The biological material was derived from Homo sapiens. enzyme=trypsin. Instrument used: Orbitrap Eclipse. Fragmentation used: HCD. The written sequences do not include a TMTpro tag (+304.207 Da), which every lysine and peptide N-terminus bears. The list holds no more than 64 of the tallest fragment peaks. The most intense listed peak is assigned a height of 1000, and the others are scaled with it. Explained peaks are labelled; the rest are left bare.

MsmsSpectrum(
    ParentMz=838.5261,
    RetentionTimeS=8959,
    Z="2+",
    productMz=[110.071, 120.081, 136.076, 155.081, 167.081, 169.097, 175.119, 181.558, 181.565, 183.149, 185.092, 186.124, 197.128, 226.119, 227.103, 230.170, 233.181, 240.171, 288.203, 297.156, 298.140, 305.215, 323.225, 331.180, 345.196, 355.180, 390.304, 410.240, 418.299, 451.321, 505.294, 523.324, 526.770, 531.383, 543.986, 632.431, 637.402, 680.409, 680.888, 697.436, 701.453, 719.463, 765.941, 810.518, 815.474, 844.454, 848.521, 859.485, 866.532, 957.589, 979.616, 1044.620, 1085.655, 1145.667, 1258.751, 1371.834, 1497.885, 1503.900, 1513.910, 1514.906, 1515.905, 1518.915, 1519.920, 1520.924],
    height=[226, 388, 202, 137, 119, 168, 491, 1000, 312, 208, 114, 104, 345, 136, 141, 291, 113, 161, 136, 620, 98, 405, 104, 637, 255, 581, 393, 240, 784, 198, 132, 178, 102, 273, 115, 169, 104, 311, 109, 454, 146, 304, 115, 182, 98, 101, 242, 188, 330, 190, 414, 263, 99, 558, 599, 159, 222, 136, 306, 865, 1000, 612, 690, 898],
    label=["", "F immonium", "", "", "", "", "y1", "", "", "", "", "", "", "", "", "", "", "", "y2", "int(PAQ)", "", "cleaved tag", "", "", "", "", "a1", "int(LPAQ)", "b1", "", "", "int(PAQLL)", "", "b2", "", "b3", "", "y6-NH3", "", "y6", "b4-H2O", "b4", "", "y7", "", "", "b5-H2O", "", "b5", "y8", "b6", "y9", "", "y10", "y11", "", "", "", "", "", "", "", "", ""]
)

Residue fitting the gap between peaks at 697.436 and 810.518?
They sit 113.082 apart, and that matches leucine or isoleucine (L/I) (residue mass 113.084).

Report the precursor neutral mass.
1675.038 Da, calculated as (m/z − 1.00728) × 2.

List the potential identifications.
LLTSFLPAQLLR, probability 0.99

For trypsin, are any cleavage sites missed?
None were missed.